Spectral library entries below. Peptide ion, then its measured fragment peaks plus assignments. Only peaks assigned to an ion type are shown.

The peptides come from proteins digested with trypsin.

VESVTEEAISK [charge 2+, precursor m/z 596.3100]
m/z = 102.054, rel_int = 203, ion = Imm-E
m/z = 201.123, rel_int = 963, ion = a2
m/z = 229.118, rel_int = 604, ion = b2
m/z = 234.145, rel_int = 194, ion = y2
m/z = 298.140, rel_int = 240, ion = b3-H2O
m/z = 316.148, rel_int = 182, ion = b3
m/z = 347.230, rel_int = 100, ion = y3
m/z = 431.178, rel_int = 158, ion = internal-TEEA
m/z = 547.311, rel_int = 151, ion = y5
m/z = 676.352, rel_int = 191, ion = y6
m/z = 777.400, rel_int = 785, ion = y7
m/z = 876.469, rel_int = 200, ion = y8
m/z = 963.500, rel_int = 1000, ion = y9
m/z = 1074.531, rel_int = 94, ion = y10-H2O
m/z = 1092.541, rel_int = 189, ion = y10
How sure: 99%